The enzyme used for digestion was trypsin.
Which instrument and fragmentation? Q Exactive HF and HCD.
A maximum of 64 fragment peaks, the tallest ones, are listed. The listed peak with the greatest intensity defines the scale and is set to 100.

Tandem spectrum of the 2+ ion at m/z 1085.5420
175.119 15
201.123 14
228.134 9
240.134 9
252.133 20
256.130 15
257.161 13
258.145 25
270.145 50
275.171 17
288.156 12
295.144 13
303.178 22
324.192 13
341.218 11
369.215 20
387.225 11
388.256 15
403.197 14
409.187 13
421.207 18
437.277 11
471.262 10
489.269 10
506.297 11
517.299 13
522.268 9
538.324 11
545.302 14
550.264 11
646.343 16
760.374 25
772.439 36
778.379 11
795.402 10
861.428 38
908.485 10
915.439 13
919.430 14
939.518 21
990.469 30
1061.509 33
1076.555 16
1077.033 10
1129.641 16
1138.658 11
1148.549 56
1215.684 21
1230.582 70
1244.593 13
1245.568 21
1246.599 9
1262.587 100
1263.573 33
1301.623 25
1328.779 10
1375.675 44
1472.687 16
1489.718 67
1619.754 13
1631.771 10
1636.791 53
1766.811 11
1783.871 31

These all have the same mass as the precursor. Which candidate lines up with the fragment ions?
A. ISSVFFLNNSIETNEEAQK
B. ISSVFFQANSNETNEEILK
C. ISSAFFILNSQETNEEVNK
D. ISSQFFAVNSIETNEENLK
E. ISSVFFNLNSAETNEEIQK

E, that is, ISSVFFNLNSAETNEEIQK.

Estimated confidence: 99%
Assignments:
| m/z | ion |
|---|---|
| 275.17 | y2 +QK |
| 388.26 | y3 +I |
| 517.30 | y4 +E |
| 646.34 | y5 +E |
| 760.37 | y6 +N |
| 861.43 | y7 +T |
| 990.47 | y8 +E |
| 1061.51 | y9 +A |
| 1148.55 | y10 +S |
| 1262.59 | y11 +N |
| 1375.68 | y12 +L |
| 1489.72 | y13 +N |
| 1636.79 | y14 +F |
| 1783.87 | y15 +F |
| 201.12 | b2 +IS |
| 288.16 | b3 +S |
| 387.23 | b4 +V |
| 795.40 | b7 +FFN |
| 908.49 | b8 +L |
| 257.16 | y2-18 |
| 258.15 | y2-17 |
| 1244.59 | y11-18 |
| 1245.57 | y11-17 |
| 1472.69 | y13-17 |
| 1619.75 | y14-17 |
| 1766.81 | y15-17 |
| 270.15 | b3-18 |
| 369.22 | b4-18 |
| 778.38 | b7-17 |
| 1077.03 | precursor-17^2+ |
| 228.13 | int(NL) |
| 295.14 | int(FF) |
| 409.19 | int(FFN) |
| 421.21 | int(SSVF) |
| 522.27 | int(FFNL) |